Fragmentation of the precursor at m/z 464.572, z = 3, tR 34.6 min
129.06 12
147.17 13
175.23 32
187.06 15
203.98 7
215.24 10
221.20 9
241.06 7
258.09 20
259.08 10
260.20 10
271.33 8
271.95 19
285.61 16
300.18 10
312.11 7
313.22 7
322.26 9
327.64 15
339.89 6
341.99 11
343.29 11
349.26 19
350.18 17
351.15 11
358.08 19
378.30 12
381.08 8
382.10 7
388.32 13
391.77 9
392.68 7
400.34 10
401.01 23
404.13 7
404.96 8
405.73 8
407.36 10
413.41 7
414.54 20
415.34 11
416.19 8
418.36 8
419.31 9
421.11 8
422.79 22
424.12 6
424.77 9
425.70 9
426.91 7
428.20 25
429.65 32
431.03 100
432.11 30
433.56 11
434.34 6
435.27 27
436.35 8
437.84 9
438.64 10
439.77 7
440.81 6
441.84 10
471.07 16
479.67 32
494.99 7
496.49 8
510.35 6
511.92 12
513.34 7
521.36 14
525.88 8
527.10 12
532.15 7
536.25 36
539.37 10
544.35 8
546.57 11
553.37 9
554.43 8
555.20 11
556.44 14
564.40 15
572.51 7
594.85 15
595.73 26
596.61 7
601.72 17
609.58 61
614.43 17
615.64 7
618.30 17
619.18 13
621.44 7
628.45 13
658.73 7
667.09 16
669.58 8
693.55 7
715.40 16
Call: RRQEEEELFR (near certain, 99%)
Mods: none; Calculated monoisotopic mass: 1390.6953 Da; Cleavages seen: 5 of 9; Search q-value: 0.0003; Order taken from the database: R2-E6
Interpreted peaks: y1 = 175.23 | y2 = 322.26 | y3 = 435.27 | y4 = 564.40 | y9 2+ = 618.30 | b7 2+ = 479.67 | b8 2+ = 536.25 | b9 2+ = 609.58 | y3 iso1 = 436.35

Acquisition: Organism: Homo sapiens. Recorded for this sample: strain: 38HK (HPV38 E6/E7-transformed keratinocytes); material: nuclear protein extract; extract: tandem affinity purification (IgG then calmodulin). The protein sample was treated with trypsin for digestion. Fragmentation: CID; instrument: LTQ Orbitrap Elite. MS2 resolution: low (0.5 m/z tolerance).